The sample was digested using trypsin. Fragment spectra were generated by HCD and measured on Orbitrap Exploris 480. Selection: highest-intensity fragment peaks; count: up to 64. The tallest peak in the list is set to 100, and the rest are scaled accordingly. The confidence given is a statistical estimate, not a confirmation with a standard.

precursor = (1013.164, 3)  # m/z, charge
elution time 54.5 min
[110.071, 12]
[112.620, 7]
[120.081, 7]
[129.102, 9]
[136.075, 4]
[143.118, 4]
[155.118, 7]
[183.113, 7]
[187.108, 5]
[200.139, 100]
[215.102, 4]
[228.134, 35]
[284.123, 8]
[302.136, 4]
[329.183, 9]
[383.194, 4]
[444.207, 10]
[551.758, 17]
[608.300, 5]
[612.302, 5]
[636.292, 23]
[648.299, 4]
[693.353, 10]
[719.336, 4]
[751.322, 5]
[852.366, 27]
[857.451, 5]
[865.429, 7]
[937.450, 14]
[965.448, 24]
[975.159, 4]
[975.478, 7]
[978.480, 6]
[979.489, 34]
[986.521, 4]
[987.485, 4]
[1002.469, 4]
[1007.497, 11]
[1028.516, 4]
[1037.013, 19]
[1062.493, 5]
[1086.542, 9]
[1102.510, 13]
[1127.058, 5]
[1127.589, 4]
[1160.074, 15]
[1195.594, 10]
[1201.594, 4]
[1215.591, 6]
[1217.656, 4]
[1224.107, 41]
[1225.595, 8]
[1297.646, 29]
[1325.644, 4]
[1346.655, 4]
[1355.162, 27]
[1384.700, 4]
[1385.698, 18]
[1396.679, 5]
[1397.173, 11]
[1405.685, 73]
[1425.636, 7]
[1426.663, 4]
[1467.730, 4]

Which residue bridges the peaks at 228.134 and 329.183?
The match is threonine (T): gap 101.049, residue mass 101.048.

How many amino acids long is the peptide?
It has 27 residues.

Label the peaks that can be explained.
636.29 y5; 751.32 y6; 852.37 y7; 965.45 y8; 1102.51 y9; 551.76 y9++; 1215.59 y10; 608.30 y10++; 1385.70 y12; 693.35 y12++; 979.49 y17++; 1086.54 y19++; 1160.07 y20++; 1195.59 y21++; 1224.11 y22++; 1297.65 y23++; 1405.69 y25++; 937.45 y25+++; 228.13 b2; 329.18 b3; 444.21 b4; 648.30 b6; 719.34 b7; 1037.01 b19++; 1201.59 b22++; 1396.68 y25-H2O++; 1062.49 b10-H2O; 200.14 a2; 187.11 internal VD-CO; 215.10 internal VD; 110.07 imm. H; 120.08 imm. F; 1397.17 y25-H2O++ 13C

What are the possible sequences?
{"NITDFGAFVDLRGMDGLLHITDMSWGR": "very high"}